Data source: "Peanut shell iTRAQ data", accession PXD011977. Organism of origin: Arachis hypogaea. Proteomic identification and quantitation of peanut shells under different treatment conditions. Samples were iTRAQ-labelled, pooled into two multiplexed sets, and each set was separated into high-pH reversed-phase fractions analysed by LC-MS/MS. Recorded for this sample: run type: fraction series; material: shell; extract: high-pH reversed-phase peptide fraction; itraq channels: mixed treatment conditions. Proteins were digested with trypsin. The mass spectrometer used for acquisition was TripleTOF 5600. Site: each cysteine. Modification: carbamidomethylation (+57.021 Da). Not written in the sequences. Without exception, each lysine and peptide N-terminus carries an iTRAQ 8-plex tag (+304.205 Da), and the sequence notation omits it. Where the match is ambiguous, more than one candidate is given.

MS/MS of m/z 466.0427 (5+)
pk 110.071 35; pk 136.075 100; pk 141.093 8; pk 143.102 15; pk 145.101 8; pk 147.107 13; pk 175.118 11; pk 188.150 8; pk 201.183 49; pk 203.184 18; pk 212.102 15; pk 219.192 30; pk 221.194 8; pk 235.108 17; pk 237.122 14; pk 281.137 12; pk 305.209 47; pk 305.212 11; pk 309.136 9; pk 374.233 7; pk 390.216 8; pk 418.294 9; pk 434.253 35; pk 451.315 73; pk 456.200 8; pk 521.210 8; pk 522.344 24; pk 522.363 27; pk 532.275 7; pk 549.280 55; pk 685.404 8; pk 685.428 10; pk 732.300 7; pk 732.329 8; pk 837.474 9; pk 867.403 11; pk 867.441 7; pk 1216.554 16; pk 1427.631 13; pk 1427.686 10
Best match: EDFGGGHPDPNLTYAK
Confidence in the match: 0.99
Modified residues: only the fixed ones
Elemental formula: C90[13C]14H156N26[15N]2O32
Precursor error: -3.4 ppm
Explained intensity: 53%
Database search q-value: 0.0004
Protein: phosphoglucomutase (alpha-D-glucose-1,6-bisphosphate-dependent) (Ahy_A05g022320, A0A444Z2W0)
Protein's organism: Arachis hypogaea
Order not shown by the fragments: F3-G6, H7-D9, P10-N11, L12-T13
Fragment annotation:
ion	m/z
imm H	110.071
imm Y	136.075
internal PN	212.102
internal YA	235.108
tag ion	305.212
b1	434.253
y1	451.315
y2	522.363
b2	549.280
y3	685.428
b6	867.403
b9	1216.554
b11	1427.631